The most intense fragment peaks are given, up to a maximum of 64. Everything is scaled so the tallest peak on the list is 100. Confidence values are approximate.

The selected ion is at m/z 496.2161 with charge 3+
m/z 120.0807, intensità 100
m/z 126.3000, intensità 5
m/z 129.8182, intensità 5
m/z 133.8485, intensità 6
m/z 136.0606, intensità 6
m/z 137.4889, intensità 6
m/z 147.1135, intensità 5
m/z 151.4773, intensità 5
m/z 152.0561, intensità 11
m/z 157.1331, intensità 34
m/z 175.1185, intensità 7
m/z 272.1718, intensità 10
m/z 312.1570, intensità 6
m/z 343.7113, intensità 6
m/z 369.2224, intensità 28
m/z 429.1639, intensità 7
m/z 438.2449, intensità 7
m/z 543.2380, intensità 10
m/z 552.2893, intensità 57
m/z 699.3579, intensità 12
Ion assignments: 120.0807 is immonium F; 552.2893 is y5-H3PO4; 157.1331 is a2; 369.2224 is y3; 699.3579 is y6-H3PO4; 272.1718 is y2; 543.2380 is b5; 175.1185 is y1; 438.2449 is y4-H3PO4
Peptide candidates:
#1 ALENDFFNS[Phospho]PPR: 0.99
Modified residues: phosphorylation on S9
Formula: C63H92N17O23P
Precursor mass error: -1.7 ppm
Share of listed intensity explained: 80%
Bonds covered: 4 of 11
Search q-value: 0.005
Neutral mass: 1485.626 Da

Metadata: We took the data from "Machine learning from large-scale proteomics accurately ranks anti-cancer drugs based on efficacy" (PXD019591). The origin of the sample is Homo sapiens. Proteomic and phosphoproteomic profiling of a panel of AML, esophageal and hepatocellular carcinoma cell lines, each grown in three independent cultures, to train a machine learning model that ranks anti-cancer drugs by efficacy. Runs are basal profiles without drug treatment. Sample conditions: material: cancer cell line. The sample was digested using trypsin. Spectra were acquired on Q Exactive Plus.